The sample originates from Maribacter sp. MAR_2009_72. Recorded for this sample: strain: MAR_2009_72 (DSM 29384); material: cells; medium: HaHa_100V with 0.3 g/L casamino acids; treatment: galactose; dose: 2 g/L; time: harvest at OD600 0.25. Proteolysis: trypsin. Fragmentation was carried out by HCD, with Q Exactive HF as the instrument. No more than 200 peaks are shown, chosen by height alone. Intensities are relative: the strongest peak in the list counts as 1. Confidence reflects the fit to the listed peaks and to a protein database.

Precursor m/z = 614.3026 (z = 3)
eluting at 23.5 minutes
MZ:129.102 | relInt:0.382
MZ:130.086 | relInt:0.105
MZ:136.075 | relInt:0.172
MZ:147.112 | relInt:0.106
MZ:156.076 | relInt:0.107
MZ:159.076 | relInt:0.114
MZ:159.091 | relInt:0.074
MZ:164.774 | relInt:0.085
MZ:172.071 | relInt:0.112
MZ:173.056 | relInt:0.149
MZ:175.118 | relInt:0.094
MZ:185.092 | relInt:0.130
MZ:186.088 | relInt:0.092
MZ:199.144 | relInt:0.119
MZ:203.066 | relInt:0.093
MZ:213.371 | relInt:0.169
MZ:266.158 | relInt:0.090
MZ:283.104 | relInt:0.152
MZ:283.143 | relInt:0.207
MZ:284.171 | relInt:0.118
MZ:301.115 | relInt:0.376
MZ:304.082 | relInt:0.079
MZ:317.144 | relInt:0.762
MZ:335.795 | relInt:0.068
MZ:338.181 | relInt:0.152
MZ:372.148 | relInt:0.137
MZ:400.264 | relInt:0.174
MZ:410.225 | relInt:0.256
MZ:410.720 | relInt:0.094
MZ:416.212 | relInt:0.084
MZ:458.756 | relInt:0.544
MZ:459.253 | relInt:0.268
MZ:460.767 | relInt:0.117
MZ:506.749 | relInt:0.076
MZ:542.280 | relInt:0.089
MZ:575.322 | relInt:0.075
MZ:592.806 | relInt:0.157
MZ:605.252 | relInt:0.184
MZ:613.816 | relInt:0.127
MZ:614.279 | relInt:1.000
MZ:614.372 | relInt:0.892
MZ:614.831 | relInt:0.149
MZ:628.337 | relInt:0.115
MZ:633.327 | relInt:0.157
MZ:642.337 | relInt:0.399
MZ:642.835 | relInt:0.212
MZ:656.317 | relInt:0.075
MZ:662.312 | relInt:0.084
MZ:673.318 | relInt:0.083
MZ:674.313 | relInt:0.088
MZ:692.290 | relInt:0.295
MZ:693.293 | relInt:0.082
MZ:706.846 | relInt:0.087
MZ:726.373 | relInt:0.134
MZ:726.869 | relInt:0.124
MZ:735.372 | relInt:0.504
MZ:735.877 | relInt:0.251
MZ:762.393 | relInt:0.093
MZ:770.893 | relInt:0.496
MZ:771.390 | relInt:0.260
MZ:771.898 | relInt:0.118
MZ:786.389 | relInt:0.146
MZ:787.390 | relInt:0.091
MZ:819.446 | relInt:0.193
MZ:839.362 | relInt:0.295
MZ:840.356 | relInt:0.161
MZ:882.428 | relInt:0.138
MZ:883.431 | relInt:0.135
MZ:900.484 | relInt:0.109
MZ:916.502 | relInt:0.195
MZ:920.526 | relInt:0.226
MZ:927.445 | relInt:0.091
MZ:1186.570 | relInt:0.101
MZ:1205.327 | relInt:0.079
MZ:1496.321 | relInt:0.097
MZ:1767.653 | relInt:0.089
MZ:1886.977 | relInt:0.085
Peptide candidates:
1) DGQAWVTRPSDSKEHK, probability 99%
Calculated monoisotopic mass: 1839.8864 Da | Share of listed intensity explained: 34% | Observed mass: 1839.886 Da | Termini: one end was not made by the enzyme
Peak annotations:
- 129.10: y1-18
- 130.09: y1-17
- 147.11: y1
- 159.09: immonium W
- 173.06: b2
- 266.16: y2-18
- 283.10: b3-18
- 284.17: y2
- 301.12: b3
- 372.15: b4
- 542.28: y9^2
- 592.81: y10^2
- 628.34: y5
- 633.33: y11-18^2
- 642.34: y11^2
- 642.84: y11^2 13C
- 726.37: y12-18^2
- 726.87: y12-18^2 13C
- 735.37: y12^2
- 735.88: y12^2 13C
- 762.39: y13-17^2
- 770.89: y13^2
- 771.39: y13^2 13C
- 771.90: y13^2 13C2
- 927.45: y8